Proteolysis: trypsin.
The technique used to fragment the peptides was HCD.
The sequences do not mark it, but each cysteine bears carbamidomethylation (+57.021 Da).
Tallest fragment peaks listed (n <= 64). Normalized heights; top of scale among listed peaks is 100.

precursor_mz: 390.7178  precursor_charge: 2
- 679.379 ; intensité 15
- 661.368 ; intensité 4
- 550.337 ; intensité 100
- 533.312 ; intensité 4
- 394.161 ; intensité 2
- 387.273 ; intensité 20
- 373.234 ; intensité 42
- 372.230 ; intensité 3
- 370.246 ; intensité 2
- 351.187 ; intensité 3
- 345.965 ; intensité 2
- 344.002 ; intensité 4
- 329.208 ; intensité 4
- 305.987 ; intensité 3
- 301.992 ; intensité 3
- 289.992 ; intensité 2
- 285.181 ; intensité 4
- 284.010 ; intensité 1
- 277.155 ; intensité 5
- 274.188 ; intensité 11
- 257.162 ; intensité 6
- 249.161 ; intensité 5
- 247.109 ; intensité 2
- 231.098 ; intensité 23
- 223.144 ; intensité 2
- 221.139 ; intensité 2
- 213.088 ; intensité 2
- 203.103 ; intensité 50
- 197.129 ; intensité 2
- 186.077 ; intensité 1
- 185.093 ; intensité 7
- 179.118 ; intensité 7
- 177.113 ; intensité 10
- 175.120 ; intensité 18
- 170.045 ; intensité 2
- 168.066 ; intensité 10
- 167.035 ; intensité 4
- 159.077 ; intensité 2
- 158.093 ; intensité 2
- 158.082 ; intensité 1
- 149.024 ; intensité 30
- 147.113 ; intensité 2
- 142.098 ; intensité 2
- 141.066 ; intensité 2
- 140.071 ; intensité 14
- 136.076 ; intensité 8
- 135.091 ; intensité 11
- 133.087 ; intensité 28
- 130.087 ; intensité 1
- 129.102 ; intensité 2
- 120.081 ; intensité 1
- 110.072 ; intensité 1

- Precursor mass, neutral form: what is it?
  Subtract 1.00728 from the m/z and multiply the result by 2: 779.421 Da.

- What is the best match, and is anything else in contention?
  - TEYLVR | very strong, 99%

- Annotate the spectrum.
  175.120 (y1), 274.188 (y2), 387.273 (y3), 550.337 (y4), 679.379 (y5), 231.098 (b2), 394.161 (b3), 158.093 (y1-NH3), 257.162 (y2-NH3), 370.246 (y3-NH3), 533.312 (y4-NH3), 661.368 (y5-H2O), 213.088 (b2-H2O), 203.103 (a2), 249.161 (internal YL-CO), 277.155 (internal YL), 136.076 (imm(Y))

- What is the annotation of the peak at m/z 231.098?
  Ion b2 is the peak at m/z 231.098: the first 2 residues (TE), charge 1+.

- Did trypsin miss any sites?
  Count: 0.

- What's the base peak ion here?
  What appears at m/z 550.337 is y4, namely the last 4 residues (YLVR), charge 1+.